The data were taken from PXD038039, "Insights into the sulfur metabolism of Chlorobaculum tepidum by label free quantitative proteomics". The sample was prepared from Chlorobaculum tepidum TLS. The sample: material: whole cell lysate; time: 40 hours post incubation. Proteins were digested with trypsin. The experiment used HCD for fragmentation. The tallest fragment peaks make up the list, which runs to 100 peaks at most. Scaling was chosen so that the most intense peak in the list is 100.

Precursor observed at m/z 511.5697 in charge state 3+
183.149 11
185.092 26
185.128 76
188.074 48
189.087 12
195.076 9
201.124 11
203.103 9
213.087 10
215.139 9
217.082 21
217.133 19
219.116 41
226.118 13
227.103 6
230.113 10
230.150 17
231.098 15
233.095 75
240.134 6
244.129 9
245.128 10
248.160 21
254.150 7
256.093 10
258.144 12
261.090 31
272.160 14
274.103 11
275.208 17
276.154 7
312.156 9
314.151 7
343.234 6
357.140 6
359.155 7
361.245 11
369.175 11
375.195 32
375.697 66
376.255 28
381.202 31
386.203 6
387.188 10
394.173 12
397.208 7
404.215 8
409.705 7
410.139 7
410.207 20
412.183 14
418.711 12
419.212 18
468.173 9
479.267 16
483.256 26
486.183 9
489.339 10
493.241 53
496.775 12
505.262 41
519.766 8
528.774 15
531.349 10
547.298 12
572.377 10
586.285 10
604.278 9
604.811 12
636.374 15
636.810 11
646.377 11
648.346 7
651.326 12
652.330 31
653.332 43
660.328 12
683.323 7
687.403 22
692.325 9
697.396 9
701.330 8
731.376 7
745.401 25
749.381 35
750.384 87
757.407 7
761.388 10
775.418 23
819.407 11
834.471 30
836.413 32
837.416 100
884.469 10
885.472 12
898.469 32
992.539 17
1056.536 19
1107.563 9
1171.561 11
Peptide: METDGTFDM[+15.9949]ITKK
Probability: 99%
Other candidates: none close
Formula: C64H105N15O24S2 | Monoisotopic mass: 1531.6898 Da | Backbone bonds with an ion: 9 of 12 | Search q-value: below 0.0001 | Measured neutral mass: 1531.687 Da | Residues whose order the peaks leave open: G5-T6, F7-D8
Assignments:
- 233.10: a2
- 261.09: b2
- 275.21: y2
- 376.26: y3
- 489.34: y4
- 496.78: y9-CH4SO++
- 519.77: y9-H2O++
- 528.77: y9++
- 572.38: y5-CH4SO
- 586.29: y10++
- 604.81: y11-CH4SO++
- 636.37: y5
- 636.81: y11++
- 687.40: y6-CH4SO
- 692.33: y12-H2O++
- 701.33: y12++
- 834.47: y7-CH4SO
- 898.47: y7
- 992.54: y9-CH4SO
- 1056.54: y9
- 1107.56: y10-CH4SO
- 1171.56: y10
Probable co-eluting peptide: ALSPFTQEK, charge 2, m/z 510.77; its peaks: b2 185.13, b3 272.16, y2 276.15, y3 404.22, y4 505.26, y5 652.33, y6 749.38, y7 836.41